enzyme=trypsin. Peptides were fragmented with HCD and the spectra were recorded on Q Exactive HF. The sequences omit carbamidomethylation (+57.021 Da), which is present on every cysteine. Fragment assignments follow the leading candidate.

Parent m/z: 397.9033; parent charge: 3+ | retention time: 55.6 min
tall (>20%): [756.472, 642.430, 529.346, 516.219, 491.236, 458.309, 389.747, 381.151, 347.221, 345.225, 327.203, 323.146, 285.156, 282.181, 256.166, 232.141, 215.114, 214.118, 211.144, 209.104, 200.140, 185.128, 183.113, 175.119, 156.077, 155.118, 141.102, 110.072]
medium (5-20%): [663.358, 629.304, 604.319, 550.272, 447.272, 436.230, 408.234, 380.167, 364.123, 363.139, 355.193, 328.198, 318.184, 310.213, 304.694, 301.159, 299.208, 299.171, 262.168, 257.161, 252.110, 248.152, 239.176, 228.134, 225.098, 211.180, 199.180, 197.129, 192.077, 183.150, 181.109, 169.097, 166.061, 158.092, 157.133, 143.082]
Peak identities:
  175.12 y1 +R
  232.14 y2 +G
  345.23 y3 +L
  458.31 y4 +L
  529.35 y5 +A
  642.43 y6 +L
  756.47 y7 +N
  447.27 y8++ +H
  228.13 b2 +NI
  299.17 b3 +A
  436.23 b4 +H
  550.27 b5 +N
  663.36 b6 +L
  158.09 y1-NH3
  215.11 y2-NH3
  328.20 y3-NH3
  200.14 a2
  408.23 a4
  157.13 int IA-CO
  181.11 int AH-CO
  185.13 int IA
  209.10 int AH
  252.11 int HN
  323.15 int AHN
  110.07 imm H
Call: NIAHNLALLGR
Posterior probability: 99%
PTMs: none
Elemental formula: C52H90N18O14
Monoisotopic mass: 1190.6884 Da
Intensity explained: 54%
Backbone bonds with an ion: 9 of 10
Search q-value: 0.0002
Residues whose order the peaks leave open: N1-I2